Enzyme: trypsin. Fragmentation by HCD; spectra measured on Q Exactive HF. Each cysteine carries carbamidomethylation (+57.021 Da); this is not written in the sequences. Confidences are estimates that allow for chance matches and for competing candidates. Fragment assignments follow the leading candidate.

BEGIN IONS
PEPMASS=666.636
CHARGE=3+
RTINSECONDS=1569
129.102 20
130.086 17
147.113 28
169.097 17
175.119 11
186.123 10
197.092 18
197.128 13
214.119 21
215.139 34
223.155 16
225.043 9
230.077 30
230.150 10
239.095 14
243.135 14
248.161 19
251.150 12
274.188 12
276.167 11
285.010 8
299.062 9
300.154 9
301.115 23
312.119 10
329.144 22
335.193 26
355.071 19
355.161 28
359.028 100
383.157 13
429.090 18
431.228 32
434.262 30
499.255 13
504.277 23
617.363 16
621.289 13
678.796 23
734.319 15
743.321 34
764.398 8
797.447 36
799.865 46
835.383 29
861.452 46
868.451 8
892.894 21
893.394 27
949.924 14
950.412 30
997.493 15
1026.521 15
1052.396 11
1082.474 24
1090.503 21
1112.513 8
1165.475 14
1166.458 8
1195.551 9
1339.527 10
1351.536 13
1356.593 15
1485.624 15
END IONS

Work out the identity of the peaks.
y1 +K at 147.113, y2 +T at 248.161, y3 +S at 335.193, y4 +V at 434.262, y7 +RYD at 868.451, y8 +E at 997.493, y8^2 at 499.255, y9 +D at 1112.513, y10^2 +E at 621.289, y11 +D at 1356.593, y11^2 at 678.796, y12 +E at 1485.624, y12^2 at 743.321, y13^2 +L at 799.865, y14^2 +A at 835.383, y15^2 +D at 892.894, y16^2 +N at 949.924, b2 +VN at 214.119, b3 +D at 329.144, y1-H2O at 129.102, y1-NH3 at 130.086, y2-H2O at 230.150, y12-H2O^2 at 734.319, b2-NH3 at 197.092, b3-NH3 at 312.119, b4-NH3 at 383.157, a2 at 186.123, int(DAL) at 300.154, int(NDA) at 301.115, y15^2+i at 893.394

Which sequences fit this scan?
* VNDALEDEDERYDVSTK (confident)

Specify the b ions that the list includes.
b2 and b3.

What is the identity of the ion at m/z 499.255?
The ion observed at m/z 499.255 is y8^2. It represents the last 8 residues (ERYDVSTK), charge 2+.

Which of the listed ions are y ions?
y1, y2, y3, y4, y7, y8, y9, y10, y11, y12, y13, y14, y15 and y16.